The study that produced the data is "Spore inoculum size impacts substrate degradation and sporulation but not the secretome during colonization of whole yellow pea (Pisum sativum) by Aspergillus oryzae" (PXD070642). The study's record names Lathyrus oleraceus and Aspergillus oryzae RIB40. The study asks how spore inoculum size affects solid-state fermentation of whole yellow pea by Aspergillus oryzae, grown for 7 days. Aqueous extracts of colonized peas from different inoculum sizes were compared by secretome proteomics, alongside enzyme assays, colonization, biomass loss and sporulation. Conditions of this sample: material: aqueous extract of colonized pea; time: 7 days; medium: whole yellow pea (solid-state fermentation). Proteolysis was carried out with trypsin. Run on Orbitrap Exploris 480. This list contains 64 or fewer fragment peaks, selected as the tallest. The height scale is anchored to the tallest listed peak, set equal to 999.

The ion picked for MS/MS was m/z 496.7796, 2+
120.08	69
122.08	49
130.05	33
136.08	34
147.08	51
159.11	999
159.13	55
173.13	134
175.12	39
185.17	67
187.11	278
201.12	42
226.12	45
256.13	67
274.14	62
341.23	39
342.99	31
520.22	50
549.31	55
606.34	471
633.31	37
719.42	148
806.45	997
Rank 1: SVSLGNLFR - near certain
Mods: none; Monoisotopic mass: 991.5451 Da; Matched intensity: 87%; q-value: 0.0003; Measured neutral mass: 991.545 Da
Marked peaks:
120.08	69 Imm-F
122.08	49 ?
130.05	33 ?
136.08	34 ?
147.08	51 ?
159.11	999 a2
159.13	55 ?
173.13	134 SL-CO internal
175.12	39 y1
185.17	67 ?
187.11	278 b2
201.12	42 SL internal
226.12	45 ?
256.13	67 b3-H2O
274.14	62 b3
341.23	39 ?
342.99	31 ?
520.22	50 ?
549.31	55 y4
606.34	471 y5
633.31	37 ?
719.42	148 y6
806.45	997 y7